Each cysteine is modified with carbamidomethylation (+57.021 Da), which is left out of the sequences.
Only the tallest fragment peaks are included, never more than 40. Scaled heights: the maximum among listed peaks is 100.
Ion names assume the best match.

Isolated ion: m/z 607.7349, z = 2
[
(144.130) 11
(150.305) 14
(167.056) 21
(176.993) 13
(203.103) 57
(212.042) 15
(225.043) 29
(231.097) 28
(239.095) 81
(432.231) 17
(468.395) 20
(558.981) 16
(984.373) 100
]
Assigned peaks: a2 = 203.103, b2 = 231.097, y8 = 984.373
Leading candidate: TECENDDFGK (prob. 0.60)

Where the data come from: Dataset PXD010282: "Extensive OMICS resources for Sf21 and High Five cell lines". The study covers Spodoptera frugiperda and Trichoplusia ni. The sample: strain: High Five; material: cells; extract: tryptic peptides, high pH reversed-phase prefractionated; method: MaxQuant Andromeda peak list, HCD FTMS. Protease used: trypsin. Fragment m/z values are singly charged equivalents where a charge could be assigned, and as recorded otherwise.